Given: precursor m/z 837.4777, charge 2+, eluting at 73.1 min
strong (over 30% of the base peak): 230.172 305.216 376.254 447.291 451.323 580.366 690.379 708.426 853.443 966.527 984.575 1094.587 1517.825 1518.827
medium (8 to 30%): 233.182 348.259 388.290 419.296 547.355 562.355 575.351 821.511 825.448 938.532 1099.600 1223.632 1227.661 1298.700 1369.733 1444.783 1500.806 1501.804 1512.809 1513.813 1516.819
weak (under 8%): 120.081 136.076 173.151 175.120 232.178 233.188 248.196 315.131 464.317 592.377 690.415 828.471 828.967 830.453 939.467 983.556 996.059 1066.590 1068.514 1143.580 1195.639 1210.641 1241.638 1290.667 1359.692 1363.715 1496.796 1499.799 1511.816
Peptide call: [TMTpro]-AAQDYLQEK[TMTpro] [very high, 99%]
PTMs: a TMTpro tag on the N-terminus and a TMTpro tag on K9
Error: +7.6 ppm
Intensity explained: 67%
Bonds covered: 8 of 8
Organism: Mus musculus
Neutral mass: 1672.941 Da
Annotation: 451.323 is y1, 580.366 is y2, 708.426 is y3, 821.511 is y4, 984.575 is y5, 1099.600 is y6, 1227.661 is y7, 1298.700 is y8, 376.254 is b1, 447.291 is b2, 575.351 is b3, 690.379 is b4, 853.443 is b5, 966.527 is b6, 1094.587 is b7, 1223.632 is b8, 562.355 is y2-H2O, 690.415 is y3-H2O, 1210.641 is y7-NH3, 348.259 is a1, 419.296 is a2, 547.355 is a3, 825.448 is a5, 938.532 is a6, 1066.590 is a7, 1195.639 is a8, 828.471 is precursor-H2O²⁺, 828.967 is precursor-NH3²⁺, 315.131 is int. AQD, 136.076 is imm Y, 305.216 is cleaved tag

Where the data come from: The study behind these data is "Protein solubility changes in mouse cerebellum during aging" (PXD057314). Material from Mus musculus was analysed. The study examines how protein solubility in mouse cerebellum changes with age, profiling soluble and insoluble (insolubilome) tissue fractions. Samples were pooled in one 18-plex TMT set, and each run is one basic pH reverse phase fraction of that pooled mix. The sample: run type: fraction series; material: cerebellum; fraction: 64. The digest was prepared with trypsin. These are HCD spectra acquired on Orbitrap Exploris 480.